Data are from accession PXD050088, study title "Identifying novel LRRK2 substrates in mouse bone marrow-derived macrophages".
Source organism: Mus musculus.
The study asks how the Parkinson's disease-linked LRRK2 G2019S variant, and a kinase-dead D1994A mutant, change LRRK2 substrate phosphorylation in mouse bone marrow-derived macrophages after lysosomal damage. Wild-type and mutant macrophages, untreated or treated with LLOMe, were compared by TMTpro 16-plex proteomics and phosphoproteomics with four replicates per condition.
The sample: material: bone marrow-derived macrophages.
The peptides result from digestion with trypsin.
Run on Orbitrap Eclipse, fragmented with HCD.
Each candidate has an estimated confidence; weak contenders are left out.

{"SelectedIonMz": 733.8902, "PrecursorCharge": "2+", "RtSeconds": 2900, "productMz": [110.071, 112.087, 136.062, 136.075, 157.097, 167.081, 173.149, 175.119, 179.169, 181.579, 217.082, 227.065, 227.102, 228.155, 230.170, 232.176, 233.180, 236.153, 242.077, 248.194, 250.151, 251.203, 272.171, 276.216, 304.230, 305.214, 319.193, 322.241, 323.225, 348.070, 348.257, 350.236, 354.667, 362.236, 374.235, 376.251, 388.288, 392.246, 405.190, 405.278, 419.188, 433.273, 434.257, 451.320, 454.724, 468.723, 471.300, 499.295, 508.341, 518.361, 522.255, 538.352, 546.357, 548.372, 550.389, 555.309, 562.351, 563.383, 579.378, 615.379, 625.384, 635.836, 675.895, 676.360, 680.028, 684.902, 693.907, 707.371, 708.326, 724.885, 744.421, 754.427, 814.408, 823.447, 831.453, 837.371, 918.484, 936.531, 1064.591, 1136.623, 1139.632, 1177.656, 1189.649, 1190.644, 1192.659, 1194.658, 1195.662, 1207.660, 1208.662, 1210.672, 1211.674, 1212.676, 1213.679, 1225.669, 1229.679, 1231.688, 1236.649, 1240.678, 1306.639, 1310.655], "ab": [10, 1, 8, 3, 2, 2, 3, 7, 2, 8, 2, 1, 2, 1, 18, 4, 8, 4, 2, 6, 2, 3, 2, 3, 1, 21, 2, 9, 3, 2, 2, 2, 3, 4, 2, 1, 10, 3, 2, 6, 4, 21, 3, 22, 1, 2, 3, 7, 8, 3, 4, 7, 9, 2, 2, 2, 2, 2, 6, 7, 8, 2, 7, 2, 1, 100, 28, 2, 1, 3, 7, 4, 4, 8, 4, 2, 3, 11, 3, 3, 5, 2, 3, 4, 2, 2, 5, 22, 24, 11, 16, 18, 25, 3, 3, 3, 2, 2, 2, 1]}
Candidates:
#1 [TMTpro]-QLS[Phospho]ESSK[TMTpro] [50%]
#2 [TMTpro]-QIS[Phospho]ESSK[TMTpro] [50%]
Fragment matches for the leading candidate: {"y1": 451.320, "y2": 538.352, "y3": 625.384, "y4": 754.427, "b1": 433.273, "b2": 546.357, "y5-H3PO4": 823.447, "y6-H3PO4": 936.531, "b3-H3PO4": 615.379, "b4-H3PO4": 744.421, "b5-H3PO4": 831.453, "b6-H3PO4": 918.484, "a1": 405.278, "a2": 518.361, "p-H3PO4²⁺": 684.902, "p-H2O²⁺": 724.885, "cleaved tag": 305.214}